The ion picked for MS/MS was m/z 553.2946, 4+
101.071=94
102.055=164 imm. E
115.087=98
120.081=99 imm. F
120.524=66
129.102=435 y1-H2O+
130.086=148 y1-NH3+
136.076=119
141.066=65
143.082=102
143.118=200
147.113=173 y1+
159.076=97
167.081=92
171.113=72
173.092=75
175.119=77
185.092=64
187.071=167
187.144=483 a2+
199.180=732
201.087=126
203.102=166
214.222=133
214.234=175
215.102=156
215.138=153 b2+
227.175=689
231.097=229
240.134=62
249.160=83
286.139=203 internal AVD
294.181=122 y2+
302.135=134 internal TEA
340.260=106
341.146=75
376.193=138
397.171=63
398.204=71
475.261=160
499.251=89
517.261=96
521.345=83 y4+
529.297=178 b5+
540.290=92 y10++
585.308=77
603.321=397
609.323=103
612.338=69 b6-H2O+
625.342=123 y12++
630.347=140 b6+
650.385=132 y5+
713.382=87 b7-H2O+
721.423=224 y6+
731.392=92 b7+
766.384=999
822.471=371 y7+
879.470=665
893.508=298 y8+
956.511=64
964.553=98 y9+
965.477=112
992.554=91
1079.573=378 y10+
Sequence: TLKGETTTEAVDAATAEKVFK, very strong
Calculated monoisotopic mass: 2209.1478 Da
Mass error: +0.7 ppm
Backbone bonds with an ion: 14 of 20
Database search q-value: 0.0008
Source protein: Immunoglobulin G-binding protein G (spg, P06654)
Protein positions: 237-257
Organism: Streptococcus sp.
Residues the ladder does not order: T1-L2, K3-E5, T8-E9, A10-V11, K18-V19

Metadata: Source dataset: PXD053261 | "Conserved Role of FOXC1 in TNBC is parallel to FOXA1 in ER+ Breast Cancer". Taxonomy: Homo sapiens. Experimental condition: strain: Hs578t; material: cells (chromatin lysate); health: triple-negative breast cancer; medium: DMEM/F-12 with 10% FBS; treatment: IgG control pull-down; extract: RIME immunoprecipitation, on-bead tryptic digest. Protease: trypsin. The measurements used Q Exactive HF as the mass spectrometer and HCD for fragmentation.